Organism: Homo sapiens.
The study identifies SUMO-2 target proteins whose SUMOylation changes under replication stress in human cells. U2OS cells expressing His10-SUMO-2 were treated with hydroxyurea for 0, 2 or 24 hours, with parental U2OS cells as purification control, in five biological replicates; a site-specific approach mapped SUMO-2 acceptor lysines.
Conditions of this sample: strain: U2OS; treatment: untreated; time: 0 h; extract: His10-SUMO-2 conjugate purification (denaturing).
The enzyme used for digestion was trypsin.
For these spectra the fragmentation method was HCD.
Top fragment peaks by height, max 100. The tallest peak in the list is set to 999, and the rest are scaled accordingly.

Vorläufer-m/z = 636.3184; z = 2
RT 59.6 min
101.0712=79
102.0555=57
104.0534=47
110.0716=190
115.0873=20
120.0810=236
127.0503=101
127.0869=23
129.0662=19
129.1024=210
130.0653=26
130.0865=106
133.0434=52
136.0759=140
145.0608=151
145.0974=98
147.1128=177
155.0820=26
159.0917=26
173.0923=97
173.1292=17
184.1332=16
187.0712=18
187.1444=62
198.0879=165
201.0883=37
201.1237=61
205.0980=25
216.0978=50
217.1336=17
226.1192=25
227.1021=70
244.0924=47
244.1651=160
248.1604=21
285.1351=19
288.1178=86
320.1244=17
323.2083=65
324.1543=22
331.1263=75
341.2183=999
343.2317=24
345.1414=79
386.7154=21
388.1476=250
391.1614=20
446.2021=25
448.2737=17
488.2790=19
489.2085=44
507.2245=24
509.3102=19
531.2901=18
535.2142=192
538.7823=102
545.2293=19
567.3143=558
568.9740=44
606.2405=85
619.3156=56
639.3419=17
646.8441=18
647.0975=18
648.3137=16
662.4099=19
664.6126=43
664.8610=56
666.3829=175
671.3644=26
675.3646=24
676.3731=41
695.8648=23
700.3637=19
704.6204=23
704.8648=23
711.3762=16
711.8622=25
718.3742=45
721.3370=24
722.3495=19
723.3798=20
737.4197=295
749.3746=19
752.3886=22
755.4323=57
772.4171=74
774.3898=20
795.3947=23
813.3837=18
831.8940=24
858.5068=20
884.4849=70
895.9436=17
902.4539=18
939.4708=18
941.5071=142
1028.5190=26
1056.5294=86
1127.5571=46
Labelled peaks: y1 147.1128 | y2 244.1651 | y3 341.2183 | y5 567.3143 | y6 666.3829 | y7 737.4197 | y8 884.4849 | y9 941.5071 | y10 1056.5294 | b1 145.0608 | b2 216.0978 | b3 331.1263 | b4 388.1476 | b5 535.2142 | y1-H2O 129.1024 | y1-NH3 130.0865 | y3-H2O 323.2083 | b2-H2O 198.0879 | int AD 187.0712 | int GF 205.0980 | int PE 227.1021 | int ADG 244.0924 | int DGF 320.1244 | int PEP 324.1543 | int ADGF 391.1614 | immonium E 102.0555 | immonium F 120.0810
Assignment: (+43.01)-TADGFAVPEPPK
Reliability: confident, 99%
Theoretical neutral mass: 1270.6194 Da; Stretches of unproven order: P8-E9